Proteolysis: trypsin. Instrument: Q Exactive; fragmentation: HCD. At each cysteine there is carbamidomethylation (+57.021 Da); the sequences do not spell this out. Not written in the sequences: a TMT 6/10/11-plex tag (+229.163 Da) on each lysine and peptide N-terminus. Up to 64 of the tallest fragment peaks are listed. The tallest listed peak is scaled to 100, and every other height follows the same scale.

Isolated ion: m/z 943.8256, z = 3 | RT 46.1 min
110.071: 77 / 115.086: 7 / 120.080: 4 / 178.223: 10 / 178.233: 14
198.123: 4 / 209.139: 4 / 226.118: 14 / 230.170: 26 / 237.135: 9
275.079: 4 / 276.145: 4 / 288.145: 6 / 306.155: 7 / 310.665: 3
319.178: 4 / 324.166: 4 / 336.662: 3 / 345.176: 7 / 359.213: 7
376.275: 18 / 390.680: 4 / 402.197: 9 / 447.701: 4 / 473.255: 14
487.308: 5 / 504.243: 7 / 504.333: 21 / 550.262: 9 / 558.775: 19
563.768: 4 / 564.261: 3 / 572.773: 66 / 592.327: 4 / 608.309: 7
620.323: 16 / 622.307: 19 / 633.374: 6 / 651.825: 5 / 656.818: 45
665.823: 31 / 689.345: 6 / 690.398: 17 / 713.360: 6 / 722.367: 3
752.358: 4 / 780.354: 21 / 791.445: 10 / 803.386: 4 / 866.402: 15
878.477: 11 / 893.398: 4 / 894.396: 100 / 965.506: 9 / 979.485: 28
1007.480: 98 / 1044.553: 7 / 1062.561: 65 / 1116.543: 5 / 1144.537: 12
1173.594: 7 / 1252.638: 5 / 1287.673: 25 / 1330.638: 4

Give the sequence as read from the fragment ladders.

Neutral precursor mass: 2828.455 Da, from m/z 943.8256 at charge 3+.

y series, reading in from the C-terminus, initial value water plus a proton (19.018):
y1 376.275: +357.257 = K(+229.16)
y2 504.333: +128.058 = Q
y3 633.374: +129.041 = E
y4 690.398: +57.024 = G
y5 791.445: +101.047 = T
y6 878.477: +87.032 = S
y7 965.506: +87.029 = S
y8 1062.561: +97.055 = P
y10 1287.673: +225.112 = possibly P + Q
From the last y ion to the whole peptide (MH+): 1541.79 = a gap, left open

b series, read from the N-terminus, starting from a proton (1.007):
b1 359.213: +358.206 = E with the terminal +229.16
b2 473.255: +114.042 = N
b3 620.323: +147.068 = F
b4 780.354: +160.031 = C(+57.02)
b5 894.396: +114.042 = N
b6 1007.480: +113.084 = L/I
b7 1144.537: +137.057 = H
b9 1330.638: +186.101 = possibly S + V

Given the precursor mass, the b ion at 1330.638 and the y ion at 1287.673 break bonds that are 212.16 apart: possibly L/I + V

Combined: ENFCNLH<186.101><212.16><225.112>PSSTGEQK. These steps give only the mass of each gap. Read L as L or I.

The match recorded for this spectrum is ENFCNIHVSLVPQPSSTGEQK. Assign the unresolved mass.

Gap 186.101 -> VS (186.100)
Gap 212.16 -> LV (212.152)
Gap 225.112 -> PQ (225.111)
Whole peptide: calculated 2828.453 Da, measured 2828.455.

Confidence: 99%
Assignments: 110.071 immonium H; 120.080 immonium F; 198.123 internal PQ-CO; 209.139 internal HV-CO; 226.118 internal PQ; 230.170 tag ion; 237.135 internal HV; 275.079 internal CN; 306.155 internal HVS-H2O; 324.166 internal HVS; 359.213 b1; 376.275 y1; 473.255 b2; 487.308 y2-NH3; 504.333 y2; 563.768 b7-H2O²⁺; 564.261 b7-NH3²⁺; 572.773 b7²⁺; 592.327 a3; 620.323 b3; 622.307 b8²⁺; 633.374 y3; 656.818 b9-H2O²⁺; 665.823 b9²⁺; 690.398 y4; 713.360 b10-H2O²⁺; 722.367 b10²⁺; 752.358 a4; 780.354 b4; 791.445 y5; 866.402 a5; 878.477 y6; 894.396 b5; 965.506 y7; 979.485 a6; 1007.480 b6; 1044.553 y8-H2O; 1062.561 y8; 1116.543 a7; 1144.537 b7; 1173.594 y9-NH3; 1287.673 y10; 1330.638 b9